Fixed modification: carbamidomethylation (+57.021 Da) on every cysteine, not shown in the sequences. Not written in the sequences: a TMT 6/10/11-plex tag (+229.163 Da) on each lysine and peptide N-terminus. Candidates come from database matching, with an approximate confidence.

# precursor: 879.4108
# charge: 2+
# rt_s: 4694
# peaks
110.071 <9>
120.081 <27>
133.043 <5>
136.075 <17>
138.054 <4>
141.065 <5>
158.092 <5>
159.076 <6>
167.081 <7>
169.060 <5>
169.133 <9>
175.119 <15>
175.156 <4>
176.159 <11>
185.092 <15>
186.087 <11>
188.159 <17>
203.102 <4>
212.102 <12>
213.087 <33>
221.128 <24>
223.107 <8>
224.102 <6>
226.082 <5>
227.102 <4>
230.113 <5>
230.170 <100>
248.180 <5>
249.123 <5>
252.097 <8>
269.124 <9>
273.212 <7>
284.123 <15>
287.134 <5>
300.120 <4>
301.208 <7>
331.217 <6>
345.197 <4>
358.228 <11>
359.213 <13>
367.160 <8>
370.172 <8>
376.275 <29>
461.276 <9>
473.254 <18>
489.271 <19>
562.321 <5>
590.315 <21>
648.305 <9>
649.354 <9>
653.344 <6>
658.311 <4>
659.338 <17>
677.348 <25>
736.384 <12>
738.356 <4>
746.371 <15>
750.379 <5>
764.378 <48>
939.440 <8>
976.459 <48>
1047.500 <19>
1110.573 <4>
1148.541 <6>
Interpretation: AGMTSSPDATTGQTFG 99%
Modifications: only the fixed ones
Molecular formula: C70[13C]4H117N18[15N]O28S
Matched intensity: 54%
Bond coverage: 10 of 15
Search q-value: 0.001
Protein's organism: Homo sapiens
Measured neutral mass: 1756.807 Da
Stretches of unproven order: P7-D8, T11-T14, F15-G16
Identified fragments:
120.081: F immonium
223.107: y2
230.170: intact tag
269.124: int(TGQ-H2O)
273.212: a1
284.123: int(PDA)
287.134: int(TGQ)
300.120: int(SPD)
301.208: b1
358.228: b2
461.276: a3
489.271: b3
562.321: a4
590.315: b4
649.354: a5
659.338: b5-H2O
677.348: b5
736.384: a6
746.371: b6-H2O
764.378: b6
976.459: b8
1047.500: b9
1148.541: b10

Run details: Sampled organism(s): Homo sapiens. The sample: strain: KKU-213; material: biliary tract cancer cells; extract: whole proteome. Digestion: trypsin. The mass spectrometer used for acquisition was Q Exactive.